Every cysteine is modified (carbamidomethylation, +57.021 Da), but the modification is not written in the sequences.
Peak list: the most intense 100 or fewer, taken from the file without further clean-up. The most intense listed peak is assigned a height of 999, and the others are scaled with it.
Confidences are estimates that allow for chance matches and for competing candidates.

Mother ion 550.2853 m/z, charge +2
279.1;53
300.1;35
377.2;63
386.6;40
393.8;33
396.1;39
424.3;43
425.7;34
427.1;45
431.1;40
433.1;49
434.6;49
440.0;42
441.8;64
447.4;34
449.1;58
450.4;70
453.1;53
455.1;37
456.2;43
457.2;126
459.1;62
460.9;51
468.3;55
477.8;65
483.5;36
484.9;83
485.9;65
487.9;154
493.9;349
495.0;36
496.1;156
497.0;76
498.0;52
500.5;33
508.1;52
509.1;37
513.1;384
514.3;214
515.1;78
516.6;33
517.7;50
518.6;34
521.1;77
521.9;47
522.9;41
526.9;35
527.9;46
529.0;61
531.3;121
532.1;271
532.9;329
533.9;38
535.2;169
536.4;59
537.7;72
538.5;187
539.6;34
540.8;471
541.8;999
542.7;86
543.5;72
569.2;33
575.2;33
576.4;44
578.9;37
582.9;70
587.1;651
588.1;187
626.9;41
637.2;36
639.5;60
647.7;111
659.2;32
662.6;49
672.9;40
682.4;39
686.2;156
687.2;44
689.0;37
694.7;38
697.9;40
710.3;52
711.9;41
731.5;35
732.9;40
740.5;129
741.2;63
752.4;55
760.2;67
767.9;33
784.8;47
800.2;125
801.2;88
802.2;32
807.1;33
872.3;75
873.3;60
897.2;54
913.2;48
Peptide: ADLNVPLDDK
ID confidence: 0.99
PTMs: none
Formula: C47H78N12O18
Calculated monoisotopic mass: 1098.5557 Da
Cleavages seen: 4 of 9
Protein: Phosphoglycerate kinase (KP509_10G038000, A0A8T2U0V9)
Residues: 120-129
Species: Ceratopteris richardii
Precursor neutral mass: 1098.556 Da
Order not shown by the fragments: A1-D2, P6-K10
What each peak is: 587.1 (y5), 686.2 (y6), 800.2 (y7), 457.2 (y8++), 300.1 (b3), 513.1 (b5), 396.1 (b4-H2O), 496.1 (b5-NH3), 540.8 (p-H2O++), 588.1 (y5 13C), 687.2 (y6 13C)

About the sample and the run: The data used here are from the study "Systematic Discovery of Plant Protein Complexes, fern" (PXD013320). Sample from Ceratopteris richardii. Recorded for this sample: run type: fraction series; material: frond extract; extract: native extract, size exclusion chromatography. Proteins were subjected to digestion with trypsin. The instrument used was Orbitrap Fusion. Fragments were measured at unit resolution, so match them within 0.5 m/z.